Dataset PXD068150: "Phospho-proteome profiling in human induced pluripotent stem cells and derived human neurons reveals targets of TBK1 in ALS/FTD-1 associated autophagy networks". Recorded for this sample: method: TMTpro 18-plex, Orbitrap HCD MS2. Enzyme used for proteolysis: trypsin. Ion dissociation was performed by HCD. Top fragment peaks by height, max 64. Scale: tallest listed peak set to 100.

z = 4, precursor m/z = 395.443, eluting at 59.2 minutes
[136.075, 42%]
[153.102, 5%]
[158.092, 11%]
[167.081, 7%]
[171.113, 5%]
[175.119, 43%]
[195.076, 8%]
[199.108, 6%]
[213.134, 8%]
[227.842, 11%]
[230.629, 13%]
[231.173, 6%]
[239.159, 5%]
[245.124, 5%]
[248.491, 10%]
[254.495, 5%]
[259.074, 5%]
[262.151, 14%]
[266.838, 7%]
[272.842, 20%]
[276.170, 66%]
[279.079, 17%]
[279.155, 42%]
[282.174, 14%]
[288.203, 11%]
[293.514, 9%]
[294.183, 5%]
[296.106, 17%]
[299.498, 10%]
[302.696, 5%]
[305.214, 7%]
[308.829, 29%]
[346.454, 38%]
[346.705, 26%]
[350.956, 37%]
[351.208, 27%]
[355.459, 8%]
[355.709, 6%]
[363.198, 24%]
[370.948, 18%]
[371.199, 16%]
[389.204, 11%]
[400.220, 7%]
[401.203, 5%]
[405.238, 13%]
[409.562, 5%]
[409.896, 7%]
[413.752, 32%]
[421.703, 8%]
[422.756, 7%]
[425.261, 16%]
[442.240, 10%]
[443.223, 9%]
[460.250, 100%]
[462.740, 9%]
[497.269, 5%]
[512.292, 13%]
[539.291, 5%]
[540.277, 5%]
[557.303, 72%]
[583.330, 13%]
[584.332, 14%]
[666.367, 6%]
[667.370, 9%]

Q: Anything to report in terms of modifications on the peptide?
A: Yes - a TMTpro tag on the N-terminus, phosphorylation on S3 and phosphorylation on T5.

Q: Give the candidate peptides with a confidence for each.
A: [TMTpro]-GRS[Phospho]RT[Phospho]PPTSR - confident, 99%

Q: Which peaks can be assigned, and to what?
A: 460.250 [y4], 557.303 [y5], 175.119 [y1], 279.155 [y5^2+], 363.198 [y3], 370.948 [precursor-H3PO4^4+], 371.199 [precursor-H3PO4^4+ M+1], 262.151 [y2], 230.629 [y4^2+], 158.092 [y1-NH3], 442.240 [y4-H2O], 443.223 [y4-NH3], 462.740 [b5-H3PO4^2+], 305.214 [whole tag], 539.291 [y5-H2O], 540.277 [y5-NH3], 294.183 [b3-H3PO4^2+], 245.124 [y2-NH3]

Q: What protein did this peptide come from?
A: Serine/arginine repetitive matrix protein 2 (SRRM2, Q9UQ35), residues 1840 to 1849.

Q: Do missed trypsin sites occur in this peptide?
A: The sequence shows 2: after R2 and R4.

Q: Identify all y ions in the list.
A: y1, y2, y3, y4 and y5.

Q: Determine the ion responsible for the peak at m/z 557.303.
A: The ion y5 accounts for m/z 557.303: the last 5 residues (PPTSR), charge 1+.